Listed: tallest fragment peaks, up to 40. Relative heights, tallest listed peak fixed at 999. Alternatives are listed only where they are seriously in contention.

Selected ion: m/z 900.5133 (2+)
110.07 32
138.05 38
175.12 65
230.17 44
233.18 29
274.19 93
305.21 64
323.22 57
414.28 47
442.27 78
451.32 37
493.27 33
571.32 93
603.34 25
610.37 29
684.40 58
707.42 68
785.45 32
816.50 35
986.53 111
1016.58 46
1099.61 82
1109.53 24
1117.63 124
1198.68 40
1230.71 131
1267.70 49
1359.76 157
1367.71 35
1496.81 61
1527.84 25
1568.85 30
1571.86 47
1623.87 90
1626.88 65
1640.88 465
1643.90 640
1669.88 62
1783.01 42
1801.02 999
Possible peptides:
1) [+304.2071]-HEITAEIVSLEVR: highly likely, 90%
Modified residues: a TMTpro tag on the N-terminus; Chemical formula: C73[13C]7H135N19[15N]2O25; Mass error: +0.4 ppm; Intensity explained: 14%; Cleavages seen: 8 of 12; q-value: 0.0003; Order not shown by the fragments: A5-E6, I7-V8, S9-E11
Fragment annotation: 571.32 [b2] | 274.19 [y2] | 442.27 [b1] | 175.12 [y1] | 305.21 [cleaved tag] | 684.40 [b3] | 414.28 [a1] | 493.27 [b6^2] | 110.07 [imm(H)] | 785.45 [b4] | 603.34 [y5]

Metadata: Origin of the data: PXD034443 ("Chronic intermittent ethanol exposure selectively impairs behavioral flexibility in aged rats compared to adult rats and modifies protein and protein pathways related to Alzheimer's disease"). The sample comes from Rattus norvegicus. Sample details: material: hippocampus; time: aged (70 weeks old at start); tmt mix: ethanol gavage and water gavage rats; fraction: 20. The digesting enzyme was trypsin. The measurements were made on Q Exactive HF.